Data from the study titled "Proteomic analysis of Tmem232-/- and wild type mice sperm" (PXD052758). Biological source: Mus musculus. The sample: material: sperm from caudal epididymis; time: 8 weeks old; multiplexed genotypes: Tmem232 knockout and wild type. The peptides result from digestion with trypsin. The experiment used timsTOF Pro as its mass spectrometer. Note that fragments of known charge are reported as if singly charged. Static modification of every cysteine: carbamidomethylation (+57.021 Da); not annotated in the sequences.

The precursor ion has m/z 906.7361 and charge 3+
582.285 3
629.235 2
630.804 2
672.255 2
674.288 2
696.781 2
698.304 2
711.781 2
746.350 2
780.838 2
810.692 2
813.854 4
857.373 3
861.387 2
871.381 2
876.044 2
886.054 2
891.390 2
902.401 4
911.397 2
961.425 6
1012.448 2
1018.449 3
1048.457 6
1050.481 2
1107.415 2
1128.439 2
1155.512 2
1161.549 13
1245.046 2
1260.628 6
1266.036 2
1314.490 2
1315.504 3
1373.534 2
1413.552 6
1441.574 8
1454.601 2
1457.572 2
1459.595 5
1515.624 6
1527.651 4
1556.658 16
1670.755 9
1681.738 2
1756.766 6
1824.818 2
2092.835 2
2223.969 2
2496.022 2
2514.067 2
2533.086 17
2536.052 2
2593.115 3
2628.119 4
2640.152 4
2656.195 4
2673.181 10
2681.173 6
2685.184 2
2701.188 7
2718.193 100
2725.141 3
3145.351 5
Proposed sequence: GKPTLESSSDAM(+15.99)TVVLSTDYANSYK with a calcium ion in place of two protons (+37.947 Da) (unlocalised), probability 0.35; or GKP(+15.99)TLESSSDAMTVVLSTDYANSYK with a calcium ion in place of two protons (+37.947 Da) (unlocalised), probability 0.05
Peak labels for the leading candidate:
ion	m/z
y5	582.285
y11^2	630.804
y8	961.425
y9	1048.457
y10	1161.549
y11	1260.628
b14-NH3	1441.574
b16	1670.755
y19	2092.835
y23	2533.086
parent	2718.193